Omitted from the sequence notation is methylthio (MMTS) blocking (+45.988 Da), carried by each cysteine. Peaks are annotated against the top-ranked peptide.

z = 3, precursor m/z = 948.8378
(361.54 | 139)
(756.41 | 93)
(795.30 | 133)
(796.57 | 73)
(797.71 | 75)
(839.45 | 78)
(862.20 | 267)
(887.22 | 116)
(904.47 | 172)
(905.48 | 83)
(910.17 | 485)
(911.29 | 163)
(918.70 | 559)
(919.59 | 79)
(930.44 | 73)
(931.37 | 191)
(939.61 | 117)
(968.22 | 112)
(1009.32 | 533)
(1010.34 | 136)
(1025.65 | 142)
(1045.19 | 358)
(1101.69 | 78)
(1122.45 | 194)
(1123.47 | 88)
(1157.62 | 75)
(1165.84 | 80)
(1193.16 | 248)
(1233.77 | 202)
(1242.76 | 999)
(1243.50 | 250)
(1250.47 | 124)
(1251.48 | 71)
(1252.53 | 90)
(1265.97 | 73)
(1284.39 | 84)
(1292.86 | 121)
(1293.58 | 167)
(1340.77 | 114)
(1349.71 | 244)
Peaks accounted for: 756.41 (b7), 795.30 (y7), 797.71 (b15^2+), 862.20 (b16^2+), 910.17 (y8), 911.29 (y8 M+1), 918.70 (b17^2+), 968.22 (b18^2+), 1009.32 (y9), 1010.34 (y9 M+1), 1025.65 (b19^2+), 1045.19 (y19^2+), 1101.69 (y20^2+), 1122.45 (y10), 1123.47 (y10 M+1), 1165.84 (y21^2+), 1193.16 (b22^2+), 1242.76 (b23^2+), 1250.47 (y11), 1251.48 (y11 M+1), 1252.53 (b12), 1265.97 (y23^2+), 1293.58 (b24^2+), 1340.77 (b25-H2O^2+), 1349.71 (b25^2+)
Candidates:
1. SLLSLEIPDKGVTLQQLVDDCAVTLK | near certain
Modifications: only the fixed ones; Chemical formula: C124H214N30O41S2; Bond coverage: 14 of 25; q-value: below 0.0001; Measured neutral mass: 2843.492 Da; Order not fixed by the main ion series: S1-L3, S4-L5, P8-V12, T13-Q15, D20-A22

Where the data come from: Origin (species): Bemisia tabaci. Sample details: material: whole adult insects; medium: cotton seedlings. Digestion enzyme: trypsin. MS instrument: LTQ Orbitrap Velos. Fragments were measured at unit resolution, so match them within 0.5 m/z.